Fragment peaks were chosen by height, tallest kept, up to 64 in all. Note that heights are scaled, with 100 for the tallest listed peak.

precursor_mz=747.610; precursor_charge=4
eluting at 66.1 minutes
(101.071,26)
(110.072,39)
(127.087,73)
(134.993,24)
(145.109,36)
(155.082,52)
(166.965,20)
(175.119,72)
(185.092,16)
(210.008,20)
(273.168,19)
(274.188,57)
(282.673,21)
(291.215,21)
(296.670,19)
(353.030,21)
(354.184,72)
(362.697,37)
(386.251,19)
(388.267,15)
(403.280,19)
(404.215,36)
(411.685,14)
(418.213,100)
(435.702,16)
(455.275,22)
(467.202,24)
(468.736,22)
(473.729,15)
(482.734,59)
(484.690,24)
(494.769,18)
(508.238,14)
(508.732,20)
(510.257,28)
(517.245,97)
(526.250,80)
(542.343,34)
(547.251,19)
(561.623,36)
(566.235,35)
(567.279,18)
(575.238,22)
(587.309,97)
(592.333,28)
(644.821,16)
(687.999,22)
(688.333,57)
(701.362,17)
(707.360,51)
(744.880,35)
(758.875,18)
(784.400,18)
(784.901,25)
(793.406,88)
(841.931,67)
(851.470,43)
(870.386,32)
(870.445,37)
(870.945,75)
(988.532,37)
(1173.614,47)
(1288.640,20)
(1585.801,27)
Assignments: 175.119 y1 | 851.470 y6 | 988.532 y7 | 494.769 y7 2+ | 1173.614 y9 | 587.309 y9 2+ | 1288.640 y10 | 644.821 y10 2+ | 701.362 y11 2+ | 744.880 y12 2+ | 1585.801 y13 | 793.406 y13 2+ | 841.931 y14 2+ | 561.623 y14 3+ | 870.445 y15 2+ | 273.168 b1 | 386.251 b2 | 467.202 b6 2+ | 575.238 b8 2+ | 784.400 y13-H2O 2+ | 784.901 y13-NH3 2+ | 455.275 b3-H3PO4 | 592.333 b4-H3PO4 | 296.670 b4-H3PO4 2+ | 707.360 b5-H3PO4 | 354.184 b5-H3PO4 2+ | 418.213 b6-H3PO4 2+ | 482.734 b7-H3PO4 2+ | 526.250 b8-H3PO4 2+ | 566.235 b8-H2O 2+ | 127.087 GP-CO internal | 155.082 GP internal | 185.092 PS internal | 510.257 PPSLD internal | 567.279 PPSLDG internal | 101.071 Imm-Q | 110.072 Imm-H | 145.109 intact tag | 870.945 y15 2+ 13C
Candidate: [+144.1021]-QLS[+79.9663]HDQESVGPPSLDGQHSSK[+144.1021]TER, very strong, 99%
Mods: an iTRAQ 4-plex tag on the N-terminus, phosphorylation on S3 and an iTRAQ 4-plex tag on K21 | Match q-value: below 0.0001 | Protein: Rho GTPase-activating protein 21 (Arhgap21, Q6DFV3) | Protein positions: 849-872

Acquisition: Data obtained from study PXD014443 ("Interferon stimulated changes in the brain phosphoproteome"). Source species: Mus musculus. Experimental condition: material: primary astrocytes; extract: singly phosphorylated peptides; fraction: 2. The sample was digested using trypsin. Acquisition instrument: Q Exactive.